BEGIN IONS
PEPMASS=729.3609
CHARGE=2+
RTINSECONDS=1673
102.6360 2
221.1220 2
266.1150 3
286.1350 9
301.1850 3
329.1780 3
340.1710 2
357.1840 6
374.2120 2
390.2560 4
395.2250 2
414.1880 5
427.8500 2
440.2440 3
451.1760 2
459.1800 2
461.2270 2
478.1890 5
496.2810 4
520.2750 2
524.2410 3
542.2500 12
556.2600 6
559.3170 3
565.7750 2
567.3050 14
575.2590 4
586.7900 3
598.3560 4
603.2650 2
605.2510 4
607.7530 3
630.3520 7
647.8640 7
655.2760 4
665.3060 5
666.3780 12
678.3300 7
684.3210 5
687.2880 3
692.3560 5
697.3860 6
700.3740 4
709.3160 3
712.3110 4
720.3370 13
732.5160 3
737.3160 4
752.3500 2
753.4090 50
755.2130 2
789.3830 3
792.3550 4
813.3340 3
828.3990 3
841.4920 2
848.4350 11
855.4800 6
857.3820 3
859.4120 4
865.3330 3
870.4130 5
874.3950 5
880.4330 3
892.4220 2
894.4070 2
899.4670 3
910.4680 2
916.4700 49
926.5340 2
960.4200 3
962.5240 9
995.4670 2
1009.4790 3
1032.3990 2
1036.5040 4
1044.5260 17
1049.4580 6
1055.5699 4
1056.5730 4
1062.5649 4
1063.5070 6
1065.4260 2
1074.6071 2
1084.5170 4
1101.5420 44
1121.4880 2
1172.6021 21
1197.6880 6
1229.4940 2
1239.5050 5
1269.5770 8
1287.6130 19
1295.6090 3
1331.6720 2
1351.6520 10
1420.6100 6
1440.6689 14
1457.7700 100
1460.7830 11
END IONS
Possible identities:
  GLDAGQYSVATTFK, 0.99
PTMs: none
Chemical formula: C65H100N16O22
Theoretical neutral mass: 1456.7198 Da
Error: -8.6 ppm
Bond coverage: 10 of 13
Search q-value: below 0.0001
Protein: 3-dehydrosphinganine reductase (PDIGIT_LOCUS766, A0A9W4XDE1)
Protein positions: 295-308
Species: Periconia digitata
Order not fixed by the main ion series: G1-L2, T12-K14
Identified fragments: 753.4090 is y7 | 916.4700 is y8 | 1101.5420 is y10 | 1172.6021 is y11 | 1287.6130 is y12 | 1044.5260 is y9 | 567.3050 is y5 | 542.2500 is b6 | 666.3780 is y6 | 286.1350 is b3 | 1269.5770 is y12-H2O | 1063.5070 is b11 | 357.1840 is b4 | 874.3950 is b9-NH3 | 414.1880 is b5 | 692.3560 is y13-NH3++ | 792.3550 is b8 | 1084.5170 is y10-NH3 | 496.2810 is y4 | 524.2410 is b6-H2O | 329.1780 is a4 | 586.7900 is y11++ | 899.4670 is y8-NH3 | 395.2250 is y3

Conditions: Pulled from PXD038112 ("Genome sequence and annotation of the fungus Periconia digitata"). The sample derives from Periconia digitata. The sample: strain: Y3 (CNCM I-4278); material: mycelium. The protein sample was treated with trypsin for digestion. Instrument of acquisition: timsTOF Pro.